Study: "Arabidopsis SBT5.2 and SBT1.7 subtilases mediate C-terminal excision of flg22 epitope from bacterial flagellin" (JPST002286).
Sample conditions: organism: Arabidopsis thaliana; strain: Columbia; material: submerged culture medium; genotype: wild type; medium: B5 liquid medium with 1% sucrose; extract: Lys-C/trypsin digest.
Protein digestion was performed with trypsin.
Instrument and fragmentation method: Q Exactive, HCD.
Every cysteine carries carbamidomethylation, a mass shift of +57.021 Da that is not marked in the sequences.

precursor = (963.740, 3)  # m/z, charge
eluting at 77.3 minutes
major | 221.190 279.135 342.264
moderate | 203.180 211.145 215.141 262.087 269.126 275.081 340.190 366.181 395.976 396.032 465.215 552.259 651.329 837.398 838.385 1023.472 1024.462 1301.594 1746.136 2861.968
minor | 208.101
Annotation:
int. PGN 269.126
b2 275.081
y2 279.135
y3 465.215
int. PPGNW 552.259
int. PPGNWV 651.329
y11 1301.594
Sequence: CNNGQTFITCNYDPPGNWVGEWPY (60%)
Precursor neutral mass: 2888.198 Da